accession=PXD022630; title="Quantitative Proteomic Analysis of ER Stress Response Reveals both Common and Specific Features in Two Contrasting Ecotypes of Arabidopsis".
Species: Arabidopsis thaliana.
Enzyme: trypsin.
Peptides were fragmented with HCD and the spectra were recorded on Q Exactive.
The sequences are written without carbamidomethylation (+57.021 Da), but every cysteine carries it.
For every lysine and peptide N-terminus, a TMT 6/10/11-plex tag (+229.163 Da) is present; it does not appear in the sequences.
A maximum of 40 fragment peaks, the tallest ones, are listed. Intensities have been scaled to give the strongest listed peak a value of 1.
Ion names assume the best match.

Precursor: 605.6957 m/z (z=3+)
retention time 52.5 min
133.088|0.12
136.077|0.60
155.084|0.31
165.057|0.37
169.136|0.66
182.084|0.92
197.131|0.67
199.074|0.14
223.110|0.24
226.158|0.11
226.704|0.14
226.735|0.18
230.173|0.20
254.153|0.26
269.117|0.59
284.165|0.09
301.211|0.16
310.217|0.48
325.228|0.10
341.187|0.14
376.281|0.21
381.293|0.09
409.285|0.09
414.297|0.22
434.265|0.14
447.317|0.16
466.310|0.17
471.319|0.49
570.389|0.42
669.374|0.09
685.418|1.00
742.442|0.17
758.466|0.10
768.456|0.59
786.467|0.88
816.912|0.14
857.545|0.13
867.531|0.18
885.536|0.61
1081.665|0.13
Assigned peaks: 136.08 is imm(Y); 155.08 is int. GP; 169.14 is int. VP-28; 182.08 is y1; 197.13 is int. VP; 230.17 is intact tag; 254.15 is int. VGP; 269.12 is y2; 284.17 is int. PVS; 301.21 is b1; 310.22 is int. PVL; 341.19 is int. GPVS; 409.29 is int. VPVL; 414.30 is b2; 466.31 is int. PVLVG; 471.32 is b3; 570.39 is b4; 685.42 is b5; 758.47 is a6; 768.46 is b6-18; 786.47 is b6; 857.55 is a7; 867.53 is b7-18; 885.54 is b7; 1081.67 is b9
Shortlist:
1. ALGVDTVPVLVGPVSY | 99%
PTMs: only the fixed ones; Chemical formula: C82[13C]4H140N17[15N]O24; Monoisotopic mass: 1814.0392 Da; Precursor error: +14.3 ppm; Bond coverage: 10 of 15; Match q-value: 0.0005